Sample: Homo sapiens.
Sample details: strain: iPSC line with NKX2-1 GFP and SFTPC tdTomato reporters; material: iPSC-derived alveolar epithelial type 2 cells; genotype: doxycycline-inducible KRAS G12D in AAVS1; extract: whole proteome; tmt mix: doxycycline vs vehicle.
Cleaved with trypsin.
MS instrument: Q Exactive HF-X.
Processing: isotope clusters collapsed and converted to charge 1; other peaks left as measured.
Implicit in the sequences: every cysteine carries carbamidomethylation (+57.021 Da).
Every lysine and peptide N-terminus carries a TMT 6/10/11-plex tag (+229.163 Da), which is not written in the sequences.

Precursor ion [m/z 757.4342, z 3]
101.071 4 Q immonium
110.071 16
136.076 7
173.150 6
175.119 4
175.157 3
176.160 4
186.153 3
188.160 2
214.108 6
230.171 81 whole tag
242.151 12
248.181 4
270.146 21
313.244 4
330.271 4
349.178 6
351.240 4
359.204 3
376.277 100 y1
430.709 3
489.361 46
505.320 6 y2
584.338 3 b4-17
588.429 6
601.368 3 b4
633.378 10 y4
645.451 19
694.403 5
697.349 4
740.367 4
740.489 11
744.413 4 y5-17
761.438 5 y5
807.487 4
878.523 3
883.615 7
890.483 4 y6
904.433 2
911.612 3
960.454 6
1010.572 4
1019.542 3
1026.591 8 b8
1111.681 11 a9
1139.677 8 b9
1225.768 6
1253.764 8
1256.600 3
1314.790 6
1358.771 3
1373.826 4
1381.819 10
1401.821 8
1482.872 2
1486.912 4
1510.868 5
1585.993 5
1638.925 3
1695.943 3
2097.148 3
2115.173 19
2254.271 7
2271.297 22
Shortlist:
* SAGRPTINLLQEQGAEK - firm
Formula: C92[13C]8H170N26[15N]2O31 | Mass error: +0.5 ppm | Matched intensity: 41% | Cleavages seen: 8 of 16 | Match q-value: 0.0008 | Protein's organism: Homo sapiens | Residues the ladder does not order: S1-R4, P5-N8, L10-Q11, G14-A15